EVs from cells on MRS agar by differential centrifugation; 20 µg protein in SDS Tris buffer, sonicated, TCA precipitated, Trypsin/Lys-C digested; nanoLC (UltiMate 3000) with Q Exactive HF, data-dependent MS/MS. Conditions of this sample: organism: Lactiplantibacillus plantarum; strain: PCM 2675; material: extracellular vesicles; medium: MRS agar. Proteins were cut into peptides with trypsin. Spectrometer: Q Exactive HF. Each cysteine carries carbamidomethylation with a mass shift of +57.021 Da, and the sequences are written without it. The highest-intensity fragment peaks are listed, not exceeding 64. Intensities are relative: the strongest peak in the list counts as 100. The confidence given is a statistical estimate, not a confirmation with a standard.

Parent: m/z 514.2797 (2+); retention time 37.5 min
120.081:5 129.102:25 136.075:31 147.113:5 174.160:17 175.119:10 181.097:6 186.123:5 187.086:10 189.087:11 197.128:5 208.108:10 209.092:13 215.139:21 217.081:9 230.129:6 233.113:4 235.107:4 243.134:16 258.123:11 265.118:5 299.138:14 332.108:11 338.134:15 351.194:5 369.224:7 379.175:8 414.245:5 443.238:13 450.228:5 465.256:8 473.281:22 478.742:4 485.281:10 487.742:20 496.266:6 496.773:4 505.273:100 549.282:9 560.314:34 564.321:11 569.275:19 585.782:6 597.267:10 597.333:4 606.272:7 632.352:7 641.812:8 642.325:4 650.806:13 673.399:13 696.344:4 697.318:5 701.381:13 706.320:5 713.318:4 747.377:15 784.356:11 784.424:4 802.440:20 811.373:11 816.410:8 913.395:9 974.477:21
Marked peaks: 175.119: y1 +R, 473.281: y4 +GQL, 560.314: y5 +S, 673.399: y6 +L, 802.440: y7 +E, 784.424: y7-H2O, 208.108: b2-H2O, 209.092: b2-NH3, 338.134: b3-NH3, 505.273: precursor-H2O 2+
Call: QPELSGQLR, almost certain
Molecular formula: C43H74N14O15 | Calculated mass: 1026.5458 Da | Error: -0.9 ppm | Explained intensity: 32% | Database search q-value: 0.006 | Residues whose order the peaks leave open: Q1-P2, G6-L8